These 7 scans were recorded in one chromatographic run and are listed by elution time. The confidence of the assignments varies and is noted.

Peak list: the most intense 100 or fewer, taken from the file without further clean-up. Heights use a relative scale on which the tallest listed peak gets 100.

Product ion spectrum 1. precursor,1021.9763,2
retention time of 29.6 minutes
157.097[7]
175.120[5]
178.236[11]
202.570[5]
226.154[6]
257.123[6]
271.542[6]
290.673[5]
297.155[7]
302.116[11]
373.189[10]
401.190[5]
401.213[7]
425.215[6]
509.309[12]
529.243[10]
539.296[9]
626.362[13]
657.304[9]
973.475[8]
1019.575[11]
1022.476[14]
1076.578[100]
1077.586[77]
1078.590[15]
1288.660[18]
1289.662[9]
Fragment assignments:
ion	m/z
y1	175.120
y3	401.213
y5	626.362
y10	1076.578
y12	1288.660
b3-H3PO4	302.116
b4-H3PO4	401.190
b5-H3PO4	529.243
b6-H3PO4	657.304
PK internal	226.154
QQ internal	257.123
y10 isotope	1077.586
y10 2nd isotope	1078.590
y12 isotope	1289.662
Interpretation: TMS[+79.9663]VQQPDPPAANPKPER
Confidence: toss-up
Other contenders: T[+79.9663]MSVQQPDPPAANPKPER - long shot
Same sequence; the site is what is uncertain.
Protein match: Membrane-associated phosphatidylinositol transfer protein 3 (Pitpnm3, Q3UHE1); Organism: Mus musculus

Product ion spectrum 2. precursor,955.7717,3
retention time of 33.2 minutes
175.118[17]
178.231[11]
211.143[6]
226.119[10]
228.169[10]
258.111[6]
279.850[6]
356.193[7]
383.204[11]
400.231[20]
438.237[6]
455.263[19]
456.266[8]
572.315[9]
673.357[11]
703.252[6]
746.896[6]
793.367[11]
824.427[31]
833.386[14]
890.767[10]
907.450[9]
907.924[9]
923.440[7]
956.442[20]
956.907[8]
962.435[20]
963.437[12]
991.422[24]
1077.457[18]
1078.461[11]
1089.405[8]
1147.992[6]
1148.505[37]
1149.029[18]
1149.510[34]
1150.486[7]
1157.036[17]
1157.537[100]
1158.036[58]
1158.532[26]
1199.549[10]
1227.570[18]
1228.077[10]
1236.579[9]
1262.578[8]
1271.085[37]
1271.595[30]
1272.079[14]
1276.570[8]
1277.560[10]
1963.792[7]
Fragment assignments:
ion	m/z
y1	175.118
y3	400.231
y5	572.315
y6	673.357
y7	833.386
y8	962.435
y9	1077.457
y10	1148.505
y11	1276.570
y21^2+	1157.036
b2	228.169
y3-NH3	383.204
b2-NH3	211.143
b5-H3PO4	455.263
b5-H3PO4 isotope	456.266
y8 isotope	963.437
y9 isotope	1078.461
y10 isotope	1149.510
Interpretation: VKSGT[+79.9663]PPRPGSVTNMQADEC[+57.0215]TATPQR
Confidence: toss-up
Other contenders: VKS[+79.9663]GTPPRPGSVTNMQADEC[+57.0215]TATPQR - long shot
Same sequence; the site is what is uncertain.
Protein match: Serine/arginine repetitive matrix protein 2 (Srrm2, Q8BTI8); Organism: Mus musculus

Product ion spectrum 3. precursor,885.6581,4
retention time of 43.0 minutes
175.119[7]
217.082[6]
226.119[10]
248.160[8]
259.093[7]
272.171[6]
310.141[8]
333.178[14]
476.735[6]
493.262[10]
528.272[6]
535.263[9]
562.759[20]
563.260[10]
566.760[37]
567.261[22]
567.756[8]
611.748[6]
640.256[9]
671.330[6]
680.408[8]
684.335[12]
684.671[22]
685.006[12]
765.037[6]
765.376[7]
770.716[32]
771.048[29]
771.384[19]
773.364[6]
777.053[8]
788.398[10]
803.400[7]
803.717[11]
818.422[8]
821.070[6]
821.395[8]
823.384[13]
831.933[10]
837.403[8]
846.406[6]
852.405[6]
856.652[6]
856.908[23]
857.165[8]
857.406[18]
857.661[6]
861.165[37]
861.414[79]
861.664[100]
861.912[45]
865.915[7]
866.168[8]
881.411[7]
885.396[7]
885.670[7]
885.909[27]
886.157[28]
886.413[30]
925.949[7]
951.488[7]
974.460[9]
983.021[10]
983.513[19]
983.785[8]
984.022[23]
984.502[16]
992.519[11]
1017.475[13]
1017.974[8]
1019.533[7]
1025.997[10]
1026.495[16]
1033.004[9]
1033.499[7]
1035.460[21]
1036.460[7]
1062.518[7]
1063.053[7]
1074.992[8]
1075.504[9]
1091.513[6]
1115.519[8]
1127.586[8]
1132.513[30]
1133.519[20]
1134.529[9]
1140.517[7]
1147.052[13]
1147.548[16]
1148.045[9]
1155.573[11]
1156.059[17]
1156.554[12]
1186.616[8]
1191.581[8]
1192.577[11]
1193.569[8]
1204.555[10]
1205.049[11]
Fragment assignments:
ion	m/z
y2	248.160
y5	493.262
y8	823.384
y10	1035.460
y11	1132.513
y11^2+	566.760
b11^2+	611.748
b18^2+	1017.475
b19^2+	1074.992
b20^2+	1140.517
b21^2+	1204.555
b6-H3PO4^2+	333.178
b9-H3PO4^2+	476.735
b11-H3PO4^2+	562.759
b19-H3PO4^2+	1025.997
b20-H3PO4^2+	1091.513
b21-H3PO4^2+	1155.573
parent-H3PO4^4+	861.165
parent-NH3^4+	881.411
PPD internal	310.141
PPDNTD internal	640.256
b11-H3PO4^2+ isotope	563.260
y11^2+ isotope	567.261
parent-H3PO4^4+ isotope	861.414
parent-H3PO4^4+ 2nd isotope	861.664
parent-H3PO4^4+ 3rd isotope	861.912
b18^2+ isotope	1017.974
b19-H3PO4^2+ isotope	1026.495
y10 isotope	1036.460
y11 isotope	1133.519
y11 2nd isotope	1134.529
b21^2+ isotope	1205.049
Interpretation: RERPGS[+79.9663]TGEGDLVSLRENDMKPPDNTDSASTK
Confidence: very likely
Other contenders: RERPGST[+79.9663]GEGDLVSLRENDMKPPDNTDSASTK - long shot
Same sequence; the site is what is uncertain.
Share of listed intensity explained: 45%; Protein match: G protein-regulated inducer of neurite outgrowth 1 (Gprin1, Q3UNH4); Organism: Mus musculus

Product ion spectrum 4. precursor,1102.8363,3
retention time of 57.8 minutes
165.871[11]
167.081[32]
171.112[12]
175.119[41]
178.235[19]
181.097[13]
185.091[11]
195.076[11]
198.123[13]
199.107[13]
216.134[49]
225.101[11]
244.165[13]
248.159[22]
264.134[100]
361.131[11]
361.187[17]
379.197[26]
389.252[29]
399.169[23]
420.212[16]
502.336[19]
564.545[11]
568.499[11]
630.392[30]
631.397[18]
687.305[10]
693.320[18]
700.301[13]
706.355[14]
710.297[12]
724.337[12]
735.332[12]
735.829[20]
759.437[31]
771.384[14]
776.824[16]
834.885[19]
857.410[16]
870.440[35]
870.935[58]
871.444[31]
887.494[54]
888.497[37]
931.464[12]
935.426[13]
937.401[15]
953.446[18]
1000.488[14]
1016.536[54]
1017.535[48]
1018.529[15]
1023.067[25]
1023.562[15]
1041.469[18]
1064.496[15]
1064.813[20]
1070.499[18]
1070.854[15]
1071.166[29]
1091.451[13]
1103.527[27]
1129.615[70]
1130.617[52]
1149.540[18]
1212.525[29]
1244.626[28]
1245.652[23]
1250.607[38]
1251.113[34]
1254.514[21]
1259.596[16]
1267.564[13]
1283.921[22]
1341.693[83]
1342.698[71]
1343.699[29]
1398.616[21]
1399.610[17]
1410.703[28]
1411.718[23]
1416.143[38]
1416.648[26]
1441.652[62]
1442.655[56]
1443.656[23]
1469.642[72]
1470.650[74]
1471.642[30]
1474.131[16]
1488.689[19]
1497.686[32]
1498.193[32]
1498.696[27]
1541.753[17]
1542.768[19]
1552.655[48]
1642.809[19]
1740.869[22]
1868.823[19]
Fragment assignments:
ion	m/z
y1	175.119
y3	389.252
y4	502.336
y5	630.392
y6	759.437
y7	887.494
y8	1016.536
y9	1129.615
y10	1244.626
y11	1341.693
b2	216.134
b3	379.197
b6	710.297
b7^2+	399.169
b8	953.446
b13	1398.616
b14	1469.642
b14^2+	735.332
y12-H3PO4	1410.703
y13-H3PO4	1541.753
y13-H3PO4^2+	771.384
y14-H3PO4	1642.809
y15-H3PO4^2+	870.440
b2-H2O	198.123
b2-NH3	199.107
b3-H2O	361.187
b3-H2O^2+	181.097
b4-NH3^2+	225.101
b8-H2O	935.426
b11-NH3	1267.564
a14	1441.652
y5 isotope	631.397
b14^2+ isotope	735.829
y15-H3PO4^2+ isotope	870.935
y15-H3PO4^2+ 2nd isotope	871.444
y7 isotope	888.497
y8 isotope	1017.535
y9 isotope	1130.617
y11 isotope	1342.698
y11 2nd isotope	1343.699
b13 isotope	1399.610
y12-H3PO4 isotope	1411.718
a14 isotope	1442.655
a14 2nd isotope	1443.656
b14 isotope	1470.650
b14 2nd isotope	1471.642
y13-H3PO4 isotope	1542.768
Interpretation: SKYSEDSRETTGGAPTMS[+79.9663]PDLEQEQLTIR
Confidence: near certain
Other contenders: none in contention
Share of listed intensity explained: 58%; Protein match: Reticulon-3 (Rtn3, Q9ES97); Organism: Mus musculus

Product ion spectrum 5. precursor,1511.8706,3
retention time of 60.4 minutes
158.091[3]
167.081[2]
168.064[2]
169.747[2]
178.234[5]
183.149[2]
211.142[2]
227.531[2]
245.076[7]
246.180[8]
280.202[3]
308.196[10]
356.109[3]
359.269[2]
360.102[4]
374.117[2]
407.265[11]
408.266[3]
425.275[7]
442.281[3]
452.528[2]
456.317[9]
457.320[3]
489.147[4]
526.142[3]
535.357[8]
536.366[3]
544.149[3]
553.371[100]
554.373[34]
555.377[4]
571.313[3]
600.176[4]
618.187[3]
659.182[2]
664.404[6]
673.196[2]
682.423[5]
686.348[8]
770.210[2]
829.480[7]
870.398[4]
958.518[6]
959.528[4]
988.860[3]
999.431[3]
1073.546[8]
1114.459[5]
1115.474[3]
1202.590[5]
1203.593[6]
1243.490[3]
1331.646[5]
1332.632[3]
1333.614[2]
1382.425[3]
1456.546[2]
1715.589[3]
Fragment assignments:
ion	m/z
y2	246.180
y3	359.269
y4	456.317
y5	553.371
y6	682.423
y7	829.480
y8	958.518
y9	1073.546
y10	1202.590
y11	1331.646
b4	442.281
b5	571.313
b6	686.348
y6-H2O	664.404
b8-H3PO4	870.398
b9-H3PO4	999.431
b10-H3PO4	1114.459
b11-H3PO4	1243.490
a2	158.091
PI-CO internal	183.149
PI internal	211.142
ED internal	245.076
PPI internal	308.196
EDE-H2O internal	356.109
DED internal	360.102
EDE internal	374.117
PPIV internal	407.265
DEDE internal	489.147
PPIV internal isotope	408.266
y4 isotope	457.320
y5 isotope	554.373
y5 2nd isotope	555.377
y8 isotope	959.528
y10 isotope	1203.593
Interpretation: NAKKEDS[+79.9663]DEDEDEEDEDDS[+79.9663]DEDEDDEEEDEFEPPIVK
Confidence: very likely
Other contenders: none in contention
Share of listed intensity explained: 80%; Protein match: Nucleolin (Ncl, P09405); Organism: Mus musculus

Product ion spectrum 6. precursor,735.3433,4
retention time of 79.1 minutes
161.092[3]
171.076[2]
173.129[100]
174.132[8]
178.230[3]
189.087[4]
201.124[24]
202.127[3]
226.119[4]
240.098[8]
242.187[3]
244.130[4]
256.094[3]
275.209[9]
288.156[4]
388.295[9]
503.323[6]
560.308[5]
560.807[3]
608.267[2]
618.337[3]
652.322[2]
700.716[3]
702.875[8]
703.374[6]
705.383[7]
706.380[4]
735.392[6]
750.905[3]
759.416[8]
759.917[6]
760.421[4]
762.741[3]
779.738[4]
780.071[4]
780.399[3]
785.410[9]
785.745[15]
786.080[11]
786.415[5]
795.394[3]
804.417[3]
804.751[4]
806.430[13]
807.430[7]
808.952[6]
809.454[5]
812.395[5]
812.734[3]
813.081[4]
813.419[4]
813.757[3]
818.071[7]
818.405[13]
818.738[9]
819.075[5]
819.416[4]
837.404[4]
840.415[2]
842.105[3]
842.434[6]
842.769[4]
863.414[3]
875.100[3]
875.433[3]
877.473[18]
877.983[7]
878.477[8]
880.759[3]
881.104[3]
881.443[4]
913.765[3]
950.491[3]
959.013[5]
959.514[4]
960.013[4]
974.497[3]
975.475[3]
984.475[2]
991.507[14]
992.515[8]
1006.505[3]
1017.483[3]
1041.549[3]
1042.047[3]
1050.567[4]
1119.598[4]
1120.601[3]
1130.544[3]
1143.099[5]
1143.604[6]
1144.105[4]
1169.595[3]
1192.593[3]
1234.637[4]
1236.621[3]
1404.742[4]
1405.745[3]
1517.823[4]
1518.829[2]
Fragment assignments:
ion	m/z
y2	275.209
y3	388.295
y4	503.323
y6	705.383
y7	806.430
y8	877.473
y9	991.507
y10	1119.598
y10^2+	560.308
y11	1234.637
y13	1404.742
y13^2+	702.875
y14	1517.823
y14^2+	759.416
y15^2+	808.952
y17^2+	959.013
b2	201.124
b3	288.156
y9-NH3	974.497
y14-NH3^2+	750.905
y17-NH3^2+	950.491
y21-H3PO4^2+	1143.099
a2	173.129
ST-CO internal	161.092
ST-H2O internal	171.076
ST internal	189.087
IK internal	242.187
DK internal	244.130
a2 isotope	174.132
b2 isotope	202.127
y10^2+ isotope	560.807
y13^2+ isotope	703.374
y6 isotope	706.380
y14^2+ isotope	759.917
y14^2+ 2nd isotope	760.421
y7 isotope	807.430
y15^2+ isotope	809.454
y8 isotope	878.477
y17^2+ isotope	959.514
y17^2+ 2nd isotope	960.013
y9 isotope	992.515
y10 isotope	1120.601
y21-H3PO4^2+ isotope	1143.604
y21-H3PO4^2+ 2nd isotope	1144.105
y13 isotope	1405.745
y14 isotope	1518.829
Interpretation: SLSTS[+79.9663]GES[+79.9663]LYHVLGLDKNATSDDIKK
Confidence: toss-up
Other contenders: SLST[+79.9663]SGES[+79.9663]LYHVLGLDKNATSDDIKK - long shot; SLS[+79.9663]TSGES[+79.9663]LYHVLGLDKNATSDDIKK - long shot
Same sequence; the site is what is uncertain.
Protein match: DnaJ homolog subfamily C member 5 (Dnajc5, P60904); Organism: Mus musculus

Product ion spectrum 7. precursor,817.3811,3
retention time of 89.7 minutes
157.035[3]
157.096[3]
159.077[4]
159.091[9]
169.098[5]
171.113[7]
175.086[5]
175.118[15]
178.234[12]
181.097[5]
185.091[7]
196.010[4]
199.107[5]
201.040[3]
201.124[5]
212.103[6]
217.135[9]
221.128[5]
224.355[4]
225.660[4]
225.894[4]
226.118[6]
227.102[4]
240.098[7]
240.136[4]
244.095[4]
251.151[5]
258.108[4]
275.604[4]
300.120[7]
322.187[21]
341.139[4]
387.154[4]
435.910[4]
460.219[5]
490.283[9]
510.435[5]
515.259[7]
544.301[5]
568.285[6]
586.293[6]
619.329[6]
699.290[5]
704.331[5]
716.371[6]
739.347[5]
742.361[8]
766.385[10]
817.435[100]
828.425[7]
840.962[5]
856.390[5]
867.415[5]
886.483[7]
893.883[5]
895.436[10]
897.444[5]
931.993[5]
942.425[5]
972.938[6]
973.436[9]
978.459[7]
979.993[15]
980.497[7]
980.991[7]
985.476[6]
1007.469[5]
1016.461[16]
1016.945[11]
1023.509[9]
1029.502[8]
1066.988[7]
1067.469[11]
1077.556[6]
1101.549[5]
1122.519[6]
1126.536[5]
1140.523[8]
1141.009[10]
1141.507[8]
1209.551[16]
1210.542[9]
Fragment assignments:
ion	m/z
y1	175.118
y2	322.187
y6	742.361
y16^2+	972.938
y17^2+	1016.461
y18^2+	1066.988
y19^2+	1140.523
b2	171.113
b18^2+	1007.469
imm. W	159.091
y16^2+ isotope	973.436
Interpretation: GIFTSGTWEERSDEISFADFR
Confidence: very likely
Other contenders: none in contention
Share of listed intensity explained: 17%; Protein match: Rab3 GTPase-activating protein catalytic subunit (Rab3gap1, Q80UJ7); Organism: Mus musculus

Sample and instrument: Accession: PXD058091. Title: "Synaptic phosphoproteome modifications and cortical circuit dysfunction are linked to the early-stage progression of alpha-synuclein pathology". Sample source (organism): Mus musculus. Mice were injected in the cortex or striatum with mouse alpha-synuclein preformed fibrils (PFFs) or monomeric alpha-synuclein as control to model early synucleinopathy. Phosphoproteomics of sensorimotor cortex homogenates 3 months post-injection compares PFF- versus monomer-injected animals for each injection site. Sample conditions: strain: C57; material: sensorimotor cortex homogenate; treatment: alpha-synuclein preformed fibrils; time: 3 months post-injection; extract: phosphopeptide enrichment (PolyMAC). The peptides come from proteins digested with trypsin. Measured on Orbitrap Fusion Lumos (HCD).